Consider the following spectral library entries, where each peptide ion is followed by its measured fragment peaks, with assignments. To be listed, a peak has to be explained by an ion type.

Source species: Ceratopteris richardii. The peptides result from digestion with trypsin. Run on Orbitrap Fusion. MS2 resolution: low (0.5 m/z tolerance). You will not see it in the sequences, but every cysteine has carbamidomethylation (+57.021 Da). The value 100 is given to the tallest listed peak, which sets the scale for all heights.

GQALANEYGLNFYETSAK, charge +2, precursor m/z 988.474
1129.46 | 100 "y(10)+"
1292.65 | 44 "y(11)+"
1130.56 | 40 "y(10)+ 13C"
1606.72 | 33 "y(14)+"
959.37 | 33 "y(8)+"
1535.66 | 32 "y(13)+"
860.44 | 26 "y(15)++"
1607.72 | 24 "y(14)+ 13C"
1421.61 | 21 "y(12)+"
830.33 | 16 "b(8)-NH3+"
851.55 | 15 "y(15)-H2O++"
896.13 | 14 "y(16)++"
1422.76 | 13 "y(12)+ 13C"
1536.61 | 12 "y(13)+ 13C"
829.41 | 11 "b(8)-H2O+"
1719.89 | 11 "y(15)+"
536.66 | 11 "y(9)++"
Estimated confidence: 99%

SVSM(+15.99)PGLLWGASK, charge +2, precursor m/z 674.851
928.50 | 100 "y(9)+"
929.30 | 56 "y(9)+ 13C"
581.67 | 48 "y(11)++"
665.69 | 29 "parent-H2O++"
661.20 | 14 "y(6)+"
403.17 | 13 "b(4)-H2O+"
217.05 | 11 "y(2)-NH3+"
421.13 | 11 "b(4)+"
801.33 | 10 "b(8)+"
1162.51 | 9 "y(11)+"
1115.58 | 8 "b(11)+"
464.84 | 7 "y(9)++"
Estimated confidence: 99%

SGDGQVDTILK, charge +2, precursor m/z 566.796
557.56 | 100 "parent-H2O++"
688.40 | 65 "y(6)+"
589.37 | 36 "y(5)+"
873.38 | 30 "b(9)+ or y(8)+"
474.29 | 27 "y(4)+"
544.22 | 23 "b(6)+"
445.11 | 20 "b(5)+"
494.74 | 15 "y(9)++"
523.20 | 13 "y(10)++"
986.33 | 12 "b(10)+"
689.44 | 12 "y(6)+ 13C"
988.55 | 11 "y(9)+"
816.39 | 9 "y(7)+"
Estimated confidence: 99%